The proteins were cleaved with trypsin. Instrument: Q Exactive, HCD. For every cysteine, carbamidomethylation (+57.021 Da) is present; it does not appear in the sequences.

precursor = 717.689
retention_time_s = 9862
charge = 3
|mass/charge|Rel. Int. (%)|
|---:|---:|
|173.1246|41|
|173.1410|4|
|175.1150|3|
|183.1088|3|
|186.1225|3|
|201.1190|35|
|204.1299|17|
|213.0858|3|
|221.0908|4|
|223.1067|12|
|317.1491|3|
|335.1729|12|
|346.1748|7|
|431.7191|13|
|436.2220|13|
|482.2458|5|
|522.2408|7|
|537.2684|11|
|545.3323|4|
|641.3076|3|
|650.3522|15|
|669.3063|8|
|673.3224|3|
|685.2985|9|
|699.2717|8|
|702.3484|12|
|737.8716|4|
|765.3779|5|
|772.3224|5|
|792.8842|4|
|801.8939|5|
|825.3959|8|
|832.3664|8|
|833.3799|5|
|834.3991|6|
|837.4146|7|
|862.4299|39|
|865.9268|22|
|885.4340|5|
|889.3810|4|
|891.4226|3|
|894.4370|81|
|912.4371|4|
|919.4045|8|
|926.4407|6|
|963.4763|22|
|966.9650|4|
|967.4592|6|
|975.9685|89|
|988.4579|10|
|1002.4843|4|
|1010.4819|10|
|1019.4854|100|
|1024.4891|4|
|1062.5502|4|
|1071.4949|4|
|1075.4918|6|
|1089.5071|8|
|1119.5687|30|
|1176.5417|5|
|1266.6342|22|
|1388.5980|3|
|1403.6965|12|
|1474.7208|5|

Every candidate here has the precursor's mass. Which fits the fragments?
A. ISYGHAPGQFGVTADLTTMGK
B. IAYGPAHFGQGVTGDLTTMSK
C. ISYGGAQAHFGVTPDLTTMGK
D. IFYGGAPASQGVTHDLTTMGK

Option C, ISYGGAQAHFGVTPDLTTMGK. Matched b and y fragment ions: 9 for A, 3 for B, 23 for C and 6 for D.

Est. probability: 0.99
Marked peaks: y2-H2O at 186.1225, internal PD at 213.0858, internal YG at 221.0908, y3 at 335.1729, b3-H2O at 346.1748, y8++ at 431.7191, y4 at 436.2220, y9++ at 482.2458, y5 at 537.2684, y6 at 650.3522, y13++ at 702.3484, y14++ at 737.8716, y7 at 765.3779, y15-H2O++ at 792.8842, y15++ at 801.8939, y16++ at 837.4146, y8 at 862.4299, y17++ at 865.9268, y18++ at 894.4370, y9 at 963.4763, y19-H2O++ at 966.9650, y19-NH3++ at 967.4592, y19++ at 975.9685, y20-H2O++ at 1010.4819, y20++ at 1019.4854, y10 at 1062.5502, b11-H2O at 1071.4949, b11 at 1089.5071, y11 at 1119.5687, y12 at 1266.6342, y13 at 1403.6965, y14 at 1474.7208